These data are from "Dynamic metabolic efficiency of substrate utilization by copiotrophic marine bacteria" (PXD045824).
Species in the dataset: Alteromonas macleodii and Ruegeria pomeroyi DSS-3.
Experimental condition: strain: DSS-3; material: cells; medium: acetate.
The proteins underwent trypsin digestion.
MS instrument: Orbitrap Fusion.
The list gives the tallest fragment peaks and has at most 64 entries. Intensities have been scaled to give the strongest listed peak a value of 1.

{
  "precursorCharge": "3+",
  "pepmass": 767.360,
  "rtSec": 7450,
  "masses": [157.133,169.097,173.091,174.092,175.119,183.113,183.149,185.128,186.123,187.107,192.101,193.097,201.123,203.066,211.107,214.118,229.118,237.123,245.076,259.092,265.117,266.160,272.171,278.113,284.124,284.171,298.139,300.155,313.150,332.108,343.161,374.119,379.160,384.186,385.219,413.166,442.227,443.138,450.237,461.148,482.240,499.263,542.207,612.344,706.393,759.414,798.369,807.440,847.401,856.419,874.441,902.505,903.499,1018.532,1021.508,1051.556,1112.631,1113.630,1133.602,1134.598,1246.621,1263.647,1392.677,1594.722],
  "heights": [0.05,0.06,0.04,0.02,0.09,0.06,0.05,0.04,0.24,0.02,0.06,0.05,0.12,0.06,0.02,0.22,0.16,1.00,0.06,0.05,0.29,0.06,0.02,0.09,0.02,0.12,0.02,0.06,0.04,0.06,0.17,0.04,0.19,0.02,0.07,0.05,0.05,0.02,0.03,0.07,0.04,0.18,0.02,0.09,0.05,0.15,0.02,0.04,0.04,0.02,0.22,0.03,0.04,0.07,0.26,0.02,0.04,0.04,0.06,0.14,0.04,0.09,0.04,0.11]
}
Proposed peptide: TYNVEVSDEELFDFINTHK (0.99)
Mods: none; Elemental formula: C103H150N24O36; Matched intensity: 80%; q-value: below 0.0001; Organism: Ruegeria pomeroyi; Precursor neutral mass: 2299.058 Da; Order not fixed by the main ion series: T1-Y2, V4-E5, S7-D8, H18-K19
What each peak is: 169.097 internal VS-18, 186.123 internal NV-28, 187.107 internal VS, 201.123 internal VE-28, 203.066 internal SD, 211.107 internal VE-18, 214.118 internal NV, 229.118 internal VE, 237.123 a2, 245.076 internal DE, 259.092 internal EE, 265.117 b2, 266.160 y2-18, 278.113 internal YN, 284.171 y2, 332.108 internal SDE, 343.161 internal NVE, 374.119 internal DEE, 379.160 b3, 385.219 y3, 442.227 internal NVEV, 461.148 internal SDEE, 482.240 y4-17, 499.263 y4, 612.344 y5, 759.414 y6, 847.401 y14^2, 856.419 y7-18, 874.441 y7, 1021.508 y8, 1134.598 y9, 1246.621 y10-17, 1263.647 y10, 1392.677 y11, 1594.722 y13